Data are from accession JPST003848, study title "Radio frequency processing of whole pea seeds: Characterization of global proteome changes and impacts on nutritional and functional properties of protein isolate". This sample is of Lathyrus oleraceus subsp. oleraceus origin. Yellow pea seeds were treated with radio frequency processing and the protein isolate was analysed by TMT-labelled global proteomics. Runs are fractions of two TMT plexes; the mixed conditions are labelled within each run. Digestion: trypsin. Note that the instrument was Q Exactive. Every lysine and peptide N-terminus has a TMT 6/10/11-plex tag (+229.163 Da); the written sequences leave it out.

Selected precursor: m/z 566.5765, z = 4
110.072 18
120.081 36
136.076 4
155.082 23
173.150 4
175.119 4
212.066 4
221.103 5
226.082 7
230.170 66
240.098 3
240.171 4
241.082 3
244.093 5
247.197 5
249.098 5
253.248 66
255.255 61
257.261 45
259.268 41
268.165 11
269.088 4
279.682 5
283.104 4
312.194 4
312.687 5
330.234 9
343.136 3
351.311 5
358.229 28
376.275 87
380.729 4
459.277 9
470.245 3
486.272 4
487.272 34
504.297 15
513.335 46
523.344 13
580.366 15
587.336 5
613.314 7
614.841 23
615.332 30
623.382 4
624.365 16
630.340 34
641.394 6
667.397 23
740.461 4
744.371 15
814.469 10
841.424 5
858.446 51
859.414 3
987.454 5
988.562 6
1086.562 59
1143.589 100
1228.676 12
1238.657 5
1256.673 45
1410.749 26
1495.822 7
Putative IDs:
  REDIDLDGLPGLVQHK: confident
PTMs: only the fixed ones
Molecular formula: C94[13C]8H169N25[15N]2O30
Theoretical neutral mass: 2262.2738 Da
Source protein: Cytochrome P450 (KIW84_021764, A0A9D5B4E5)
Residues whose order the peaks leave open: R1-D3, I4-D5, P10-G11
Ions assigned:
110.07,immonium H
155.08,int PG
230.17,cleaved tag
268.17,int GLP
312.69,y3-NH3^2+
376.28,y1
486.27,b6^2+
513.34,y2
613.31,b3-NH3
623.38,y3-H2O
624.37,y3-NH3
630.34,b3
641.39,y3
740.46,y4
841.42,b5-NH3
858.45,b5
1086.56,b7
1143.59,b8
1228.68,a9
1238.66,b9-H2O
1256.67,b9
1410.75,b11